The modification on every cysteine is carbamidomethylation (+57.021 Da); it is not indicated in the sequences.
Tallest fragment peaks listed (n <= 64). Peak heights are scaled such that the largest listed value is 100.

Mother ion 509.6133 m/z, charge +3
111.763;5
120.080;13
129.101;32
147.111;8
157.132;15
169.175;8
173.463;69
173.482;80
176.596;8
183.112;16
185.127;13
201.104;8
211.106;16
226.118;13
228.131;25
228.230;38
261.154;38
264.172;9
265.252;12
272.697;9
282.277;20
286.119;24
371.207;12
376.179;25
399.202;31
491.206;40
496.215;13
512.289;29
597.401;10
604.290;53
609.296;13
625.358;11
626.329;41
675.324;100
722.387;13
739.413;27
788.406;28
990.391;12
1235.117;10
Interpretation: LNPMGLLIALDDNK (99%)
Chemical formula: C67H115N17O21S
Bonds covered: 9 of 13
Protein's organism: Labeo rohita
Fragment ions: 129.101 [y1-H2O], 147.111 [y1], 157.132 [int. IA-CO], 185.127 [int. IA], 211.106 [b2-NH3], 228.131 [b2], 261.154 [y2], 286.119 [int. PMG], 376.179 [y3], 399.202 [int. PMGL], 491.206 [y4], 496.215 [b5-NH3], 512.289 [int. PMGLL], 604.290 [y5], 609.296 [b6-NH3], 626.329 [b6], 675.324 [y6], 722.387 [b7-NH3], 739.413 [b7], 788.406 [y7]

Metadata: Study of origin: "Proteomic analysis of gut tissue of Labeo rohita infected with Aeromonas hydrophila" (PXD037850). The sample comes from Labeo rohita. Proteomic comparison of intestine tissue of Labeo rohita (rohu) infected with Aeromonas hydrophila versus PBS-injected controls, sampled 48 hours after challenge. Label-free discovery proteomics on four pooled samples per group, with targeted SRM validation. Digestion protease: trypsin. The fragmentation method was HCD, and the measurements were made on Orbitrap Fusion.